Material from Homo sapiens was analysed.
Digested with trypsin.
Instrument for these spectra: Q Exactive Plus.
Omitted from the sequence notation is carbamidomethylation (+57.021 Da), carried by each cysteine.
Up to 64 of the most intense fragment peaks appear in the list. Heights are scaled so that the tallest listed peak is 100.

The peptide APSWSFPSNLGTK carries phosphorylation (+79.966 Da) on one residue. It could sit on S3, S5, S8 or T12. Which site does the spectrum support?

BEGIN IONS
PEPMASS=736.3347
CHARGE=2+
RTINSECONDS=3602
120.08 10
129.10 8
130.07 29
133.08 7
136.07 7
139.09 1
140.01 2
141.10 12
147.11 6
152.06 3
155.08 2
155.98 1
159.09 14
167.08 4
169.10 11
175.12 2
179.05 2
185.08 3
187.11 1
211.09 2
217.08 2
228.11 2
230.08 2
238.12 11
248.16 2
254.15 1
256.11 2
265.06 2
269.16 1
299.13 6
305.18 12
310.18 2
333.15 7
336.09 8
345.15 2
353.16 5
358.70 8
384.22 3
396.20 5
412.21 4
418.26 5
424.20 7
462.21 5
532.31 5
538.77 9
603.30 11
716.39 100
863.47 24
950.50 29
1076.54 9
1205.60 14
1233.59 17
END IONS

For b3+ at 336.09 and y9+ at 950.50, S3 gives a match and placement on S5 gives none. S3 fits y7+ at 716.39, y8+ at 863.47 and y9+ at 950.50; the alternative, S8, fails to. y7+ at 716.39, y8+ at 863.47 and y9+ at 950.50 can be matched with the modification on S3, but not with it on T12. site: S3 | peptide: APS[Phospho]WSFPSNLGTK.

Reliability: 99%
Fragment assignments: imm. F at 120.08; y1-H2O+ at 129.10; a2+ at 141.10; y1+ at 147.11; imm. W at 159.09; b2+ at 169.10; b3-H3PO4+ at 238.12; y2+ at 248.16; int. PS[Phospho] at 265.06; int. PSN at 299.13; y3+ at 305.18; y6++ at 310.18; b3+ at 336.09; y7++ at 358.70; int. PSNL at 412.21; y4+ at 418.26; b4-H3PO4+ at 424.20; y5+ at 532.31; y11-H3PO4++ at 603.30; y7+ at 716.39; y8+ at 863.47; y9+ at 950.50; y11-H3PO4+ at 1205.60